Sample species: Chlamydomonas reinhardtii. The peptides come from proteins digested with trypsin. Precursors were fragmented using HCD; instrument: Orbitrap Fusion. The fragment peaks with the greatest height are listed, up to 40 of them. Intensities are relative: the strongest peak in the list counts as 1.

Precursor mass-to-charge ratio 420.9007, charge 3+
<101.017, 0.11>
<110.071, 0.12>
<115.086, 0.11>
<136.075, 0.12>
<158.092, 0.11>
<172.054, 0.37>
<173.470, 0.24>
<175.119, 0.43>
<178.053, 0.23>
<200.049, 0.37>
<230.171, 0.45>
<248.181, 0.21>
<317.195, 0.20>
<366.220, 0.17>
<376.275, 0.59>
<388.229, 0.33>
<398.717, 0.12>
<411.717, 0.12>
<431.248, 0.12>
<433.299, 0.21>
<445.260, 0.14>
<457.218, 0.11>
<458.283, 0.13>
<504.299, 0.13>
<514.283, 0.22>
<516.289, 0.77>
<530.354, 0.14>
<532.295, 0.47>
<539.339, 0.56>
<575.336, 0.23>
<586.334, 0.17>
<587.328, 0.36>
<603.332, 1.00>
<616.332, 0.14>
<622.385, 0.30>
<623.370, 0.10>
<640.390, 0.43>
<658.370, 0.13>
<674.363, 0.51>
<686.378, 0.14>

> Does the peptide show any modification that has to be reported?
Yes, record a TMT 6/10/11-plex tag on the N-terminus.

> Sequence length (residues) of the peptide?
It has 13 residues.

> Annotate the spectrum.
175.12 y1 +R
317.20 y3 +AA
388.23 y4 +A
516.29 y6 +GA
587.33 y7 +A
658.37 y8 +A
445.26 b3 +[+229.1629]-ASG
532.30 b4 +S
603.33 b5 +A
674.36 b6 +A
158.09 y1-NH3
514.28 b4-H2O
504.30 a4
575.34 a5
230.17 whole tag

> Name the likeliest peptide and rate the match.
[+229.1629]-ASGSAAAGAAAAR
Match probability: 0.99

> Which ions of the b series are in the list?
b3, b4, b5 and b6.

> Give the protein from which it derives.
non-specific serine/threonine protein kinase (CHLRE_12g544400v5, A0A2K3D6M8), residues 371 to 383.

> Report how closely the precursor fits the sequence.
With a calculated m/z of 420.9001, the error comes to +1.4 ppm.

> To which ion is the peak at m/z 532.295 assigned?
The signal at m/z 532.295 corresponds to b4, namely the first 4 residues (ASGS), charge 1+.